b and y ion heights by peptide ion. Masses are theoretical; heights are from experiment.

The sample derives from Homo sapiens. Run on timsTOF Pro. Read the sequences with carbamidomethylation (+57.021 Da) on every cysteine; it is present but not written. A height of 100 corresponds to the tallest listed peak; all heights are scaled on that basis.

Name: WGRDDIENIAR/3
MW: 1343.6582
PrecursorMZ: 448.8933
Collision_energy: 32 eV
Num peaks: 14
246.156 15 y2
359.240 36 y3
400.209 29 b3
473.283 32 y4
515.236 35 b4
551.286 33 y9^2
579.797 58 y10^2
602.326 37 y5
630.263 100 b5
715.410 16 y6
743.347 17 b6
830.437 30 y7
872.390 29 b7
945.464 10 y8

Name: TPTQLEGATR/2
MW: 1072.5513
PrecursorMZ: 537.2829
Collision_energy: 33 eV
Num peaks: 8
300.155 38 b3
404.225 47 y4
428.214 29 b4
533.268 100 y5
646.352 35 y6
774.410 65 y7
875.458 44 y8
972.511 31 y9

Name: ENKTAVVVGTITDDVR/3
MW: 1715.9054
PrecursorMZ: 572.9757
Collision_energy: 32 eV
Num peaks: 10
274.187 82 y2
449.753 100 b9^2
504.241 54 y4
544.273 42 b5
605.289 35 y5
643.341 52 b6
718.373 54 y6
742.409 18 b7
819.421 26 y7
876.442 44 y8

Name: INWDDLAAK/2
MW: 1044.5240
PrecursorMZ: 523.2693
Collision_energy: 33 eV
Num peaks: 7
402.271 100 y4
517.298 64 y5
632.325 81 y6
644.267 53 b5
818.404 25 y7
828.389 62 b7
932.447 62 y8

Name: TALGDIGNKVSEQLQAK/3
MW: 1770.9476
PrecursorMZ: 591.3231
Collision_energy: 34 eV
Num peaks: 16
218.150 31 y2
459.293 35 y4
515.798 41 y9^2
571.309 4 b6
593.309 54 b12^2
601.330 100 y11^2
628.330 32 b7
657.872 40 y12^2
716.394 41 y6
743.897 49 y14^2
800.439 34 y15^2
803.426 31 y7
902.494 55 y8
969.536 41 b10
1030.589 10 y9
1201.654 23 y11

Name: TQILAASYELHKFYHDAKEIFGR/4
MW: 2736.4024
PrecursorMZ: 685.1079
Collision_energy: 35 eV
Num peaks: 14
230.114 27 b2
492.293 14 y4
527.319 42 b5
536.780 83 y9^2
618.312 64 y10^2
621.336 68 y5
691.846 100 y11^2
749.430 30 y6
820.468 53 y7
824.423 61 y13^2
935.495 51 y8
1027.018 45 y16^2
1072.553 43 y9
1141.571 56 y19^2